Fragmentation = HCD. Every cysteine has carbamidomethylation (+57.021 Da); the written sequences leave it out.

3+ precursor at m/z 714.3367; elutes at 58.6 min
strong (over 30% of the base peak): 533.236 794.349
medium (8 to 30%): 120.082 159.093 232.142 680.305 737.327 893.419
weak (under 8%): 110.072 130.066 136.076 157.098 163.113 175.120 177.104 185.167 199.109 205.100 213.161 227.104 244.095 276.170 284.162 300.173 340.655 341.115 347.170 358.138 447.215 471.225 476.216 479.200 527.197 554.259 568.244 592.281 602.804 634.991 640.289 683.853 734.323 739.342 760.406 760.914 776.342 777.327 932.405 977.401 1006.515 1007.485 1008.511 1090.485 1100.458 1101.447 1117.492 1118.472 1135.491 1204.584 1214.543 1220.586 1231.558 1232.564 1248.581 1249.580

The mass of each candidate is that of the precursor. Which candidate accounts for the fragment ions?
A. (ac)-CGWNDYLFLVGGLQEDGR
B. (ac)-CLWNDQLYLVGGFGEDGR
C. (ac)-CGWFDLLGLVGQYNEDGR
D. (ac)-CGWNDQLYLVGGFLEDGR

B; (ac)-CLWNDQLYLVGGFGEDGR. For the b and y ions, the match counts are 4 for A, 13 for B, 4 for C and 4 for D.

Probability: 0.99
Fragment ions: y1 (175.120) | y2 (232.142) | y3 (347.170) | y4 (476.216) | y5 (533.236) | y6 (680.305) | y6++ (340.655) | y7 (737.327) | y8 (794.349) | y9 (893.419) | y9++ (447.215) | b8 (1135.491) | b9 (1248.581) | y8-H2O (776.342) | y8-NH3 (777.327) | b8-H2O (1117.492) | b8-NH3 (1118.472) | b9-NH3 (1231.558) | a9 (1220.586) | internal VG (157.098) | internal GF-CO (177.104) | internal LV-CO (185.167) | internal GF (205.100) | internal LV (213.161) | internal DQ (244.095) | internal LW (300.173) | internal NDQ (358.138) | internal NDQL (471.225) | imm F (120.082) | imm Y (136.076) | imm W (159.093) | b9-NH3 iso1 (1232.564) | b9 iso1 (1249.580)